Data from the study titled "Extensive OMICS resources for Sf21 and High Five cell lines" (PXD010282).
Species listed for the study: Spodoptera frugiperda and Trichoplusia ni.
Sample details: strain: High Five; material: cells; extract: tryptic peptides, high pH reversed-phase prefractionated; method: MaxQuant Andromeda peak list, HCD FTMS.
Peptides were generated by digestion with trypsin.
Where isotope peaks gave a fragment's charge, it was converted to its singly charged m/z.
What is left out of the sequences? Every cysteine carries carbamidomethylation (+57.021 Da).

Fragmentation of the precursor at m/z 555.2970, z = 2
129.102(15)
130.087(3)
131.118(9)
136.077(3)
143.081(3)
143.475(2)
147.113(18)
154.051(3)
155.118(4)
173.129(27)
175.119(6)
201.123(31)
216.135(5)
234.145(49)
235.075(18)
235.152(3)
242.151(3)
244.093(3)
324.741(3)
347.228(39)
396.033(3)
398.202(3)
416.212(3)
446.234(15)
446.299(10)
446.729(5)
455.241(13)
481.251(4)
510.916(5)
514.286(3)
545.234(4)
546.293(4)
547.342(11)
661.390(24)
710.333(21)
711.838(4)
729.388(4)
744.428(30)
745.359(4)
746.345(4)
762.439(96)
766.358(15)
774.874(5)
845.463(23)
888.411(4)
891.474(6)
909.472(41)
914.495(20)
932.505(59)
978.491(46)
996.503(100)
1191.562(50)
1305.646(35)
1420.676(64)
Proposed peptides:
1) LSM[Oxidation]TNTVLSK	0.99
Monoisotopic mass: 1108.5798 Da
Error: -0.3 ppm
Share of listed intensity explained: 68%
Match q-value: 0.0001
Explained peaks: 129.10 y1-H2O | 130.09 y1-NH3 | 147.11 y1 | 173.13 a2 | 201.12 b2 | 216.14 y2-H2O | 234.15 y2 | 235.08 int SM[Oxidation] | 347.23 y3 | 416.21 int TNTV | 446.23 y8-H2O^2+ | 446.30 y4 | 446.73 y8-NH3^2+ | 455.24 y8^2+ | 545.23 b5-H2O | 546.29 parent-H2O^2+ | 547.34 y5 | 661.39 y6 | 744.43 y7-H2O | 745.36 b7-H2O | 746.35 b7-NH3 | 762.44 y7 | 909.47 y8 | 932.51 y9-CH4SO | 978.49 y9-H2O | 996.50 y9